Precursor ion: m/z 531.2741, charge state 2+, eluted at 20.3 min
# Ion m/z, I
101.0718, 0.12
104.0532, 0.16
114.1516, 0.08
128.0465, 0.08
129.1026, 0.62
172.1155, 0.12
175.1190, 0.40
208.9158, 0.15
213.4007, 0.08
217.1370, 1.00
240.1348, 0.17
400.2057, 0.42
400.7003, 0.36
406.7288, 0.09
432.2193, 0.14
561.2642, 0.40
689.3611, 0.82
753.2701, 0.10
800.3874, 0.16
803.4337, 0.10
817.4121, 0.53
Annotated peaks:
ion	m/z
a2+	217.1370
y5+	689.3611
y6+	817.4121
y6-H2O++	400.2057
y4+	561.2642
y1+	175.1190
y6-NH3++	400.7003
immonium M	104.0532
y6-NH3+	800.3874
y3+	432.2193
immonium Q	101.0718
Hits:
1. MLQKEQER: firm, 99%
Modified residues: none
Elemental formula: C43H76N14O15S
Calculated mass: 1060.5335 Da
Intensity explained: 74%
From protein: Rho guanine nucleotide exchange factor 12 (ARHGEF12, Q9NZN5)
Location: 212-219
Taxon: Homo sapiens
Order not fixed by the main ion series: M1-L2, Q6-E7

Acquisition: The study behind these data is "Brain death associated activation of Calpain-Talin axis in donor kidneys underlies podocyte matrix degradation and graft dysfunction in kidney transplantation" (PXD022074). Taxon: Homo sapiens. Experimental condition: run type: fraction series; material: kidney cortex biopsy, pooled; fraction: gel slice 05. Digestion: trypsin. Source instrument: Q Exactive HF.